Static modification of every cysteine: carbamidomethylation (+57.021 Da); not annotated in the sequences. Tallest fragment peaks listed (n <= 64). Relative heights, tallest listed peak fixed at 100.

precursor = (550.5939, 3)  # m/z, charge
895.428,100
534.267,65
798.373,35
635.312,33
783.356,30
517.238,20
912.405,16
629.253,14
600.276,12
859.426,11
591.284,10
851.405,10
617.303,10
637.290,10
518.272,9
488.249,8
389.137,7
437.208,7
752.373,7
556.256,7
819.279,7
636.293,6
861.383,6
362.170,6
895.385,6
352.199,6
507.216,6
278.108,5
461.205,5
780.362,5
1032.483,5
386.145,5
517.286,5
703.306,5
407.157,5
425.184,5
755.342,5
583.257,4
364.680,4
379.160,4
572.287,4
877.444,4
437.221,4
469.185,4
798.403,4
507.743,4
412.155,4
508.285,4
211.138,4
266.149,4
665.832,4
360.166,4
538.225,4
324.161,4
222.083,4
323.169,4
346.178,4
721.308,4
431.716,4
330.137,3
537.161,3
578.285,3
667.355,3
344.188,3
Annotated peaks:
437.221  y3 +FDR
534.267  y4 +P
635.312  y5 +T
798.373  y6 +Y
895.428  y7 +P
1032.483  y8 +H
755.342  b6
517.238  y4-NH3
617.303  y5-H2O
780.362  y6-H2O
507.743  y8-H2O^2
386.145  b3-H2O
600.276  b5-H2O
346.178  internal TPF
352.199  internal TLH
362.170  internal M[+15.9949]TL
Likeliest peptide: QQM[+15.9949]TLHPYTPFDR
Estimated confidence: firm
Elemental formula: C73H108N20O22S; Error: -4.2 ppm; Explained intensity: 52%; Bond coverage: 6 of 12; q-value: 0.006; Precursor neutral mass: 1648.760 Da; Order taken from the database: Q1-L5, F11-R13

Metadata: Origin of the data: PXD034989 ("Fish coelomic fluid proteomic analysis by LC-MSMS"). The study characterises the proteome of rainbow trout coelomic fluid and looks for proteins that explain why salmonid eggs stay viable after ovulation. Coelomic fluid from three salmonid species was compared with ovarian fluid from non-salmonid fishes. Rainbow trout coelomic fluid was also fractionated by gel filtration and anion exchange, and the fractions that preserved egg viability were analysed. The proteins were cleaved with trypsin. Measured on timsTOF Pro.